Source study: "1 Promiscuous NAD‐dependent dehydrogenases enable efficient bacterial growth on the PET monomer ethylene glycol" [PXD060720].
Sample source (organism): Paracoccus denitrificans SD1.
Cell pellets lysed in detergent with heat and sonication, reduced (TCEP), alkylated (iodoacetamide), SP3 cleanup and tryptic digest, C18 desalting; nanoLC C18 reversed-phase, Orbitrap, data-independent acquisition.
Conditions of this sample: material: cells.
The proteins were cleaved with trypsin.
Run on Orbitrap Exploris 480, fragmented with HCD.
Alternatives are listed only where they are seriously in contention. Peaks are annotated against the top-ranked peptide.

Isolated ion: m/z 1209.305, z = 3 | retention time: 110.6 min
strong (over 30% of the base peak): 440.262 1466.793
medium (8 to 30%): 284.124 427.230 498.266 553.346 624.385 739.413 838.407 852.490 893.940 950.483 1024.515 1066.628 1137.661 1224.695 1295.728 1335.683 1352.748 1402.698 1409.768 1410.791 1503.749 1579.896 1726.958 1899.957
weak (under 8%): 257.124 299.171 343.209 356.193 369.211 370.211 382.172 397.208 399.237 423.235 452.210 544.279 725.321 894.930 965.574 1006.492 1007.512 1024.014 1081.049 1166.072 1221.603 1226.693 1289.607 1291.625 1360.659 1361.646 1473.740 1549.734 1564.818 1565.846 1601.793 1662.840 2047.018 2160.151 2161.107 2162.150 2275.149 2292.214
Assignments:
m/z 257.124: QGA internal
m/z 284.124: APD internal
m/z 299.171: b3
m/z 343.209: y3
m/z 356.193: b4
m/z 370.211: y7++
m/z 397.208: DLPA internal
m/z 399.237: a5
m/z 423.235: y4-NH3
m/z 427.230: b5
m/z 440.262: y4
m/z 452.210: PAPDA internal
m/z 498.266: b6
m/z 544.279: PDAIF internal
m/z 553.346: y5
m/z 624.385: y6
m/z 725.321: PDFLHD internal
m/z 739.413: y7
m/z 852.490: y8
m/z 893.940: b18++
m/z 950.483: b19++
m/z 965.574: y9
m/z 1024.014: b20++
m/z 1066.628: y10
m/z 1137.661: y11
m/z 1166.072: b24++
m/z 1224.695: y12
m/z 1295.728: y13
m/z 1335.683: b13
m/z 1352.748: y14
m/z 1409.768: y15
m/z 1466.793: y16
m/z 1503.749: b15
m/z 1564.818: y31++
m/z 1579.896: y17
m/z 1726.958: y18
m/z 1899.957: b19
m/z 2047.018: b20
Proposed sequence: AVQGAAPDFLHDLPAPDAIFIGGGASATLIDALPPAR
How sure: near certain, 99%
Formula: C165H257N43O49 | Theoretical neutral mass: 3624.8940 Da | Explained intensity: 81% | Bond coverage: 23 of 36 | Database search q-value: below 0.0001 | Species: Paracoccus denitrificans | Residues the ladder does not order: A1-Q3, P7-L13, P14-A15, P16-A18, P35-R37